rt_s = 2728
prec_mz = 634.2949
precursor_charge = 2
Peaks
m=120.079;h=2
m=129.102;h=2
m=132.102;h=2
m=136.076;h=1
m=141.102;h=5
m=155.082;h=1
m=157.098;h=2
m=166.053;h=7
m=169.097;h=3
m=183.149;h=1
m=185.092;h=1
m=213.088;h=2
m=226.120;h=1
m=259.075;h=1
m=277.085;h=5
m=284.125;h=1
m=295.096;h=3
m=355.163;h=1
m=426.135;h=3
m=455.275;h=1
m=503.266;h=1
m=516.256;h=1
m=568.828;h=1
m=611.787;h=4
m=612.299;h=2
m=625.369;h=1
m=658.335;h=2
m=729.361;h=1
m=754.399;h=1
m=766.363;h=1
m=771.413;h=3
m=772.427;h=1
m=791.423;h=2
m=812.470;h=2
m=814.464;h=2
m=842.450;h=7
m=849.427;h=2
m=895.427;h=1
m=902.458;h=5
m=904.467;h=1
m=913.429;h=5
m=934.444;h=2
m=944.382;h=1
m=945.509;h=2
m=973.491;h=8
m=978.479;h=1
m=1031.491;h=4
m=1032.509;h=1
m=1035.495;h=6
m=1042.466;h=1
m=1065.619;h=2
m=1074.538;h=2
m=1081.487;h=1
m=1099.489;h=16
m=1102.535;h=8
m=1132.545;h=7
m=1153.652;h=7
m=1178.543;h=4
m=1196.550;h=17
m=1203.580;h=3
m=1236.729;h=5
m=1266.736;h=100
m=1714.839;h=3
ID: APGEFRAIMEM[Oxidation] (confidence 0.99)
Modifications: oxidation on M11
Precursor error: +1.2 ppm
Matched intensity: 41%
Bond coverage: 10 of 10
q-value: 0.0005
Observed mass: 1266.575 Da
Matched peaks: Imm-F (120.079), a2 (141.102), y1 (166.053), b2 (169.097), b3 (226.120), y2-H2O (277.085), int. PGE (284.125), y2 (295.096), b4 (355.163), y3 (426.135), b6 (658.335), b7 (729.361), y6 (766.363), b8 (842.450), y7-CH4SO (849.427), y7-H2O (895.427), y7 (913.429), b9 (973.491), y9-CH4SO (1035.495), y8 (1042.466), a10 (1074.538), y9-H2O (1081.487), y9 (1099.489), b10 (1102.535), y10-CH4SO (1132.545), y10-H2O (1178.543), y10 (1196.550)

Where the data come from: Sample organism: Homo sapiens. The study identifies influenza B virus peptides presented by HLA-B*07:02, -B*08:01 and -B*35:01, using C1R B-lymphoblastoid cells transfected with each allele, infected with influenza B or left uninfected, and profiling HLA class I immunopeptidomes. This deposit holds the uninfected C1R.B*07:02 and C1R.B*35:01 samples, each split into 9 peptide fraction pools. Sample conditions: strain: C1R.B*07:02; material: B-lymphoblastoid cells; genotype: transfected with HLA-B*07:02; treatment: uninfected; extract: HLA class I peptides immunopurified with W6/32 antibody; fraction: pool 7. The samples were not digested with a protease. For these measurements the instrument was Q Exactive.